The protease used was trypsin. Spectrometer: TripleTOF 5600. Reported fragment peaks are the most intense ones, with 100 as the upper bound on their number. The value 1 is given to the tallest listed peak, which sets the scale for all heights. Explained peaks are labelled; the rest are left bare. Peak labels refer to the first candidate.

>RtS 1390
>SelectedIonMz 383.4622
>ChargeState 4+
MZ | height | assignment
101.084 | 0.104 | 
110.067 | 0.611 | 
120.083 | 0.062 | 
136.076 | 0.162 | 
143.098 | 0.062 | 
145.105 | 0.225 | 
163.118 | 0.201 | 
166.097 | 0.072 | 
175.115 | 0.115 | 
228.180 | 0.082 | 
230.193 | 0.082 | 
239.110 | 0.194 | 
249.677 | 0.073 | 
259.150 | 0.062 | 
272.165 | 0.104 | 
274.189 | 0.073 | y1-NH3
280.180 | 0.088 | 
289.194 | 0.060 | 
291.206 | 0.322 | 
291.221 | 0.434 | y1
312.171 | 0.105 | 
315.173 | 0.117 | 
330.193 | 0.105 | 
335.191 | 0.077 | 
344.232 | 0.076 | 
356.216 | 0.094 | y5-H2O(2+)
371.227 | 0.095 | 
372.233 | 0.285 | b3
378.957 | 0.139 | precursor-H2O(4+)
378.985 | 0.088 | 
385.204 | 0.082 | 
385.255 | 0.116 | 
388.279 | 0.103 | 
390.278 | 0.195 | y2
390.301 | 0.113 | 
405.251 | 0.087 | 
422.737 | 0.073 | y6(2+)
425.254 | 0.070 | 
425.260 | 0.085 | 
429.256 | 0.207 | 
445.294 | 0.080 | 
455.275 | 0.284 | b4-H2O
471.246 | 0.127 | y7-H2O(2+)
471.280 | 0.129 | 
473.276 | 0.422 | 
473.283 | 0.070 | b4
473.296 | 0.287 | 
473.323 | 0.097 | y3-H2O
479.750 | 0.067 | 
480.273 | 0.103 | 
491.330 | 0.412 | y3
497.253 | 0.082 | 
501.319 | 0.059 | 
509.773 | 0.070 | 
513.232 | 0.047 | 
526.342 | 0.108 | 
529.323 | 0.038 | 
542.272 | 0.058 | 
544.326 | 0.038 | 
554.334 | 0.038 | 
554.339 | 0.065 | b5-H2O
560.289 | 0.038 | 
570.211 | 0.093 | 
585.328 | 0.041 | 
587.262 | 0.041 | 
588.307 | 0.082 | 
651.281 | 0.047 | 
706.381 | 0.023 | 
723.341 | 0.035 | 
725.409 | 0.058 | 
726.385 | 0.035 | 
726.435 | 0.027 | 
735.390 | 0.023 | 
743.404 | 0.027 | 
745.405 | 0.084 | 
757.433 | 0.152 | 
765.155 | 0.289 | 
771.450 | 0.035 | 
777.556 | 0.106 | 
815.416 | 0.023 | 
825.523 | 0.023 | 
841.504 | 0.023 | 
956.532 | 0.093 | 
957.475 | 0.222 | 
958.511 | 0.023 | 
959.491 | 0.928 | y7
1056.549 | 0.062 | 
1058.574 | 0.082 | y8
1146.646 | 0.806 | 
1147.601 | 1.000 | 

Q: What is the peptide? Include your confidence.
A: [iTRAQ4plex]-LGGTVDDTHTVK[iTRAQ4plex]
Reliability: confident
Runners-up: none close

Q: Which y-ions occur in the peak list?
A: y1, y2, y3, y6, y7 and y8.

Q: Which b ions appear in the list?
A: b3 and b4.

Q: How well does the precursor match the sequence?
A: Using the theoretical m/z of 383.4646, one obtains an error of -6.3 ppm.